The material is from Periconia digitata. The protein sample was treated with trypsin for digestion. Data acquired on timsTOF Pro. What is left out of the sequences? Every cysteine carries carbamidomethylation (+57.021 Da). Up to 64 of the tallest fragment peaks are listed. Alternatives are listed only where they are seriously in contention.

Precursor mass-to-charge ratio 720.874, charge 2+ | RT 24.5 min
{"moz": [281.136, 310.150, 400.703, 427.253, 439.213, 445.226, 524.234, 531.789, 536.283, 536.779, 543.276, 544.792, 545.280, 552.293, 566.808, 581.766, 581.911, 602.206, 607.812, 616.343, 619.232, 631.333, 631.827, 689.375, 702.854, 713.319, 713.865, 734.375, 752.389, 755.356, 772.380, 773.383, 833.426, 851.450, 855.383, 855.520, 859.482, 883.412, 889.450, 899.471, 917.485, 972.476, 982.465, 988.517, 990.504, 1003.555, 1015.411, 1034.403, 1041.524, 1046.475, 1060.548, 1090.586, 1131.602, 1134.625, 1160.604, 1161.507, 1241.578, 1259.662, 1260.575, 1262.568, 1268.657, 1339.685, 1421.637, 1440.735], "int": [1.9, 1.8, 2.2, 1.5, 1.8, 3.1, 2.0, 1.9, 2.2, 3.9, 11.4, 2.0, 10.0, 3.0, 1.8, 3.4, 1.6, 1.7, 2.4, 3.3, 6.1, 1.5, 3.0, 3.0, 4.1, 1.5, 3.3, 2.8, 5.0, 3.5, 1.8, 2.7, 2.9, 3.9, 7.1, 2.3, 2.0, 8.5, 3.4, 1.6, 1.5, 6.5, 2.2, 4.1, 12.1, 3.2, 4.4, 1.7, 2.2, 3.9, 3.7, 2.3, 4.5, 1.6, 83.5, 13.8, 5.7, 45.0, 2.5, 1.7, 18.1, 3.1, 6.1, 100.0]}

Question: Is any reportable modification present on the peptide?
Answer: No, nothing to report.

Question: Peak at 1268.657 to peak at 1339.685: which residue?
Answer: The distance between the peaks is 71.028, which fits the residue mass of alanine (A), 71.037.

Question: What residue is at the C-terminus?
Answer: Tyrosine [Y].

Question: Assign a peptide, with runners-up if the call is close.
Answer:
* TAHELSLHTVAVY 99%

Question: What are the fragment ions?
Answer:
310.150	b3
445.226	b8(2+)
536.283	b10-H2O(2+)
545.280	b10(2+)
552.293	y5
689.375	y6
734.375	b7-H2O
752.389	b7
889.450	b8
972.476	b9-H2O
990.504	b9
1131.602	y10
1160.604	b11
1259.662	b12
1268.657	y11
1339.685	y12
1440.735	parent

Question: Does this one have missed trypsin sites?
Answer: No missed sites.

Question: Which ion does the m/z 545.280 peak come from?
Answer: What appears at m/z 545.280 is b10(2+), namely the first 10 residues (TAHELSLHTV), charge 2+.

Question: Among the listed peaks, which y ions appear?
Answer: y5, y6, y10, y11 and y12.